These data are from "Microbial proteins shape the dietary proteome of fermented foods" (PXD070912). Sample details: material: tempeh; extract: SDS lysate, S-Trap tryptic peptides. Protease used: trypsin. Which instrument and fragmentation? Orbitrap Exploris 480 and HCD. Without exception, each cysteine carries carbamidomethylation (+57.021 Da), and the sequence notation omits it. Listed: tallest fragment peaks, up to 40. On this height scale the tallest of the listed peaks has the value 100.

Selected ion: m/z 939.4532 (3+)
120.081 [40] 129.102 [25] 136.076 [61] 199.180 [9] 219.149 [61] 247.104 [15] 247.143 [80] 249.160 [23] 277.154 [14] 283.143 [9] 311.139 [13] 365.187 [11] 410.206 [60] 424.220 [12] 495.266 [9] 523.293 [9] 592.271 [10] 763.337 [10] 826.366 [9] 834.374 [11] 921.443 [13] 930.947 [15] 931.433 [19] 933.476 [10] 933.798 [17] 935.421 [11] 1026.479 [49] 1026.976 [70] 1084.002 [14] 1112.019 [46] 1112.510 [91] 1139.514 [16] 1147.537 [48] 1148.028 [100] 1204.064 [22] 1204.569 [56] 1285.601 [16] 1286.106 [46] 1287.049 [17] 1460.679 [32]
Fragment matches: 1460.679 -> y(12); 1026.479 -> y(17)^2; 1112.019 -> y(19)^2; 1147.537 -> y(20)^2; 1204.064 -> y(21)^2; 1285.601 -> y(22)^2; 247.143 -> b(2); 410.206 -> b(3); 523.293 -> b(4); 365.187 -> y(6)-NH3^2; 1026.976 -> b(18)-H2O^2; 219.149 -> a(2); 249.160 -> int YL-CO; 277.154 -> int YL; 283.143 -> int FY-CO; 311.139 -> int FY; 424.220 -> int FYL; 592.271 -> int PDIEH; 120.081 -> imm. F; 136.076 -> imm. Y; 1204.569 -> y(21)^2 iso1; 1286.106 -> y(22)^2 iso1
Interpretation: VFYLAGNPDIEHPETMQQQQQQKS
Confidence: good
Not ruled out: -
PTMs: none; Monoisotopic mass: 2815.3235 Da; Cleavages seen: 6 of 23; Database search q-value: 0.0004; Neutral mass: 2815.338 Da; Specificity: one end was not made by the enzyme